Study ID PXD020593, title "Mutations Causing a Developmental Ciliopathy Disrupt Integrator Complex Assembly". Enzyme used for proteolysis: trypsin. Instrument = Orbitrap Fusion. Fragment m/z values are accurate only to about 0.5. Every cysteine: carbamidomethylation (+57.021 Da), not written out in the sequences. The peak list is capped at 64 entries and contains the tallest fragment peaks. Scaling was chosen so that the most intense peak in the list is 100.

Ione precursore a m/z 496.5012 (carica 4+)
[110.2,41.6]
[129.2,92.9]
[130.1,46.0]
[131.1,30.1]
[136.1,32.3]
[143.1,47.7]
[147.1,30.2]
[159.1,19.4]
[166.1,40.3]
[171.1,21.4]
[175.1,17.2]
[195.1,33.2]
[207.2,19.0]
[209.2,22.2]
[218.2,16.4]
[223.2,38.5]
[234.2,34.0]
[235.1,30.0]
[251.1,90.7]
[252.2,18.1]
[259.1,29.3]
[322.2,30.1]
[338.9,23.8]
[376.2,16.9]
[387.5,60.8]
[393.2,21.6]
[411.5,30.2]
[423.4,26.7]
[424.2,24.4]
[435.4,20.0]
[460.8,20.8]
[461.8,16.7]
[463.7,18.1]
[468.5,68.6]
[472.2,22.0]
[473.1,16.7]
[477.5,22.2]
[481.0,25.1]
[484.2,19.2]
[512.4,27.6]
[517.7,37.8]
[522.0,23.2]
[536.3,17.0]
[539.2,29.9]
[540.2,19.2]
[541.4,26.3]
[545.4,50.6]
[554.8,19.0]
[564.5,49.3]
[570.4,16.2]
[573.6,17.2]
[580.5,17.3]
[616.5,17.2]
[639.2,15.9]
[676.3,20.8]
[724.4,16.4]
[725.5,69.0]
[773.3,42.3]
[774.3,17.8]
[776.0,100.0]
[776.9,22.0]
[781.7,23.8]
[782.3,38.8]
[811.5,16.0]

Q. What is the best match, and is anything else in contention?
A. LHAVDTDAHIHPHYSAAK (99%)

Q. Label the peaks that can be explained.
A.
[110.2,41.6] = n/a
[129.2,92.9] = n/a
[130.1,46.0] = n/a
[131.1,30.1] = n/a
[136.1,32.3] = imm(Y)
[143.1,47.7] = n/a
[147.1,30.2] = y1
[159.1,19.4] = n/a
[166.1,40.3] = n/a
[171.1,21.4] = n/a
[175.1,17.2] = n/a
[195.1,33.2] = n/a
[207.2,19.0] = n/a
[209.2,22.2] = n/a
[218.2,16.4] = y2
[223.2,38.5] = a2
[234.2,34.0] = n/a
[235.1,30.0] = n/a
[251.1,90.7] = b2
[252.2,18.1] = n/a
[259.1,29.3] = n/a
[322.2,30.1] = b3
[338.9,23.8] = y6++
[376.2,16.9] = y4
[387.5,60.8] = n/a
[393.2,21.6] = n/a
[411.5,30.2] = y11+++
[423.4,26.7] = n/a
[424.2,24.4] = n/a
[435.4,20.0] = n/a
[460.8,20.8] = n/a
[461.8,16.7] = n/a
[463.7,18.1] = n/a
[468.5,68.6] = n/a
[472.2,22.0] = n/a
[473.1,16.7] = n/a
[477.5,22.2] = n/a
[481.0,25.1] = b9++
[484.2,19.2] = n/a
[512.4,27.6] = y9++
[517.7,37.8] = n/a
[522.0,23.2] = n/a
[536.3,17.0] = b5
[539.2,29.9] = y5
[540.2,19.2] = n/a
[541.4,26.3] = n/a
[545.4,50.6] = n/a
[554.8,19.0] = n/a
[564.5,49.3] = n/a
[570.4,16.2] = n/a
[573.6,17.2] = n/a
[580.5,17.3] = n/a
[616.5,17.2] = y11++
[639.2,15.9] = n/a
[676.3,20.8] = y6
[724.4,16.4] = y13++
[725.5,69.0] = n/a
[773.3,42.3] = y7
[774.3,17.8] = y7 M+1
[776.0,100.0] = n/a
[776.9,22.0] = n/a
[781.7,23.8] = n/a
[782.3,38.8] = y14++
[811.5,16.0] = n/a

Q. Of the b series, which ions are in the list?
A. b2, b3, b5 and b9.

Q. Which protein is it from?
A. GST-containing FLYWCH zinc-finger protein (gfzf, Q6NP69, Drosophila melanogaster), residues 219 to 236.